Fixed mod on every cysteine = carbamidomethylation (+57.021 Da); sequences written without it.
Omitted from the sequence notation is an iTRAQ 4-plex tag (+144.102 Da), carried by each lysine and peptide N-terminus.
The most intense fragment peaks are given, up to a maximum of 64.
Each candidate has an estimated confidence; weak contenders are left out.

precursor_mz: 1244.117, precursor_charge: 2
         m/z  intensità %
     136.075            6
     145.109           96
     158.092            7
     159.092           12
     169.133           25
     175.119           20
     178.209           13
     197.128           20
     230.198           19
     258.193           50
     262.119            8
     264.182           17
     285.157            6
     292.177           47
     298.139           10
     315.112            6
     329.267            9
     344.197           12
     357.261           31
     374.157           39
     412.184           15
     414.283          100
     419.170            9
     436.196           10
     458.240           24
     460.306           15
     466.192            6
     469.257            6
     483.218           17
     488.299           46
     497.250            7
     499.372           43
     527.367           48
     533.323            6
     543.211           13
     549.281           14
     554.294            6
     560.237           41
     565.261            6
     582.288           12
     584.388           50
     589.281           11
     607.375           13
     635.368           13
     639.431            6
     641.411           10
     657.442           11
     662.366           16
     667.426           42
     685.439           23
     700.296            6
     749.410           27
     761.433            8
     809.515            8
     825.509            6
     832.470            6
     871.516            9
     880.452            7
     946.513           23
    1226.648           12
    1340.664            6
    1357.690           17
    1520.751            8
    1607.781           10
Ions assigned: 136.08 imm(Y); 145.11 cleaved tag; 158.09 y1-NH3; 175.12 y1; 264.18 a1; 285.16 int NAV; 292.18 b1; 298.14 int PAE; 344.20 int PVF; 412.18 int NPAE; 419.17 y3-NH3; 436.20 y3; 458.24 int PVFN; 460.31 a3; 483.22 int PAENA; 488.30 b3; 549.28 y4; 582.29 int PAENAV; 589.28 int PVFNM; 607.38 a4; 635.37 b4; 662.37 y5; 749.41 b5; 761.43 y6; 832.47 y7; 880.45 b6; 946.51 y8; 1340.66 y12-NH3; 1357.69 y12; 1520.75 y13; 1607.78 y14
Sequence: FPVFNMSYNPAENAVLLCTR
Est. probability: 99%
Mods: only the fixed ones
Organism: Mus musculus
Precursor neutral mass: 2486.219 Da

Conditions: Source organism: Mus musculus. Recorded for this sample: material: sperm; itraq mix: Cmtm4 knockout and wild type. Proteins were proteolysed with trypsin. Spectrometer: Q Exactive.